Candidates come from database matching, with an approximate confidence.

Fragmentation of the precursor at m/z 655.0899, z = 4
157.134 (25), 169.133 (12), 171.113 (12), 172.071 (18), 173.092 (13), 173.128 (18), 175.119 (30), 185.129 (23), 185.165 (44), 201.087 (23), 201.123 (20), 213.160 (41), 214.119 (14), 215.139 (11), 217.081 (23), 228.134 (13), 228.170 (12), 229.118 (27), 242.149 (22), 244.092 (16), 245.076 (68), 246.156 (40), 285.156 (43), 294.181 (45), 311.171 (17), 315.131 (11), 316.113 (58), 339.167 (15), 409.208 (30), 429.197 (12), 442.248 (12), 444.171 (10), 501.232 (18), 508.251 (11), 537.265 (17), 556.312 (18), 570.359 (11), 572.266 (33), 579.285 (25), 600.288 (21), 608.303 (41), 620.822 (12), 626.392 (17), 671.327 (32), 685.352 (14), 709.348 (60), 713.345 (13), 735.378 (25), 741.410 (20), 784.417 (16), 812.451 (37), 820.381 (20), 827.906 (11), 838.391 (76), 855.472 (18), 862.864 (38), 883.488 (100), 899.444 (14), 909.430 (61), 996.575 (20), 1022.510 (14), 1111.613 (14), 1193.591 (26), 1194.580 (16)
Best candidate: LVVKADDAAIDEALGNLAETAQDFK
How sure: confident
Formula: C114H185N29O41 | Calculated monoisotopic mass: 2616.3283 Da | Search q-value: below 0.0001 | Source protein: Trigger factor (tig, Q5LR43) | Position in protein: 130-154 | Order not fixed by the main ion series: L1-V2, V3-D6, A13-L14, G15-N16, F24-K25
Identified fragments:
  294.181 y2
  409.208 y3
  537.265 y4
  608.303 y5
  709.348 y6
  838.391 y7
  909.430 y8
  1022.510 y9
  1193.591 y11
  213.160 b2
  626.392 b6
  741.410 b7
  812.451 b8
  883.488 b9
  442.248 b9^2
  996.575 b10
  1111.613 b11
  556.312 b11^2
  620.822 b12^2
  820.381 y7-H2O
  1194.580 y23-NH3^2
  185.165 a2
  157.134 int AI-CO
  171.113 int LG
  172.071 int GN
  173.092 int TA
  185.129 int AI
  201.087 int EA
  201.123 int ID-CO
  217.081 int DE-CO
  228.134 int NL
  228.170 int VK
  229.118 int ID
  242.149 int ALG
  244.092 int QD
  245.076 int DE
  285.156 int LGN
  315.131 int AQD
  316.113 int DEA
  429.197 int AIDE

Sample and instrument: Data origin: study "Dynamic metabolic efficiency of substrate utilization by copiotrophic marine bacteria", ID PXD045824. Species in the dataset: Alteromonas macleodii and Ruegeria pomeroyi DSS-3. The peptides result from digestion with trypsin. Measurements were performed with Orbitrap Fusion as the instrument.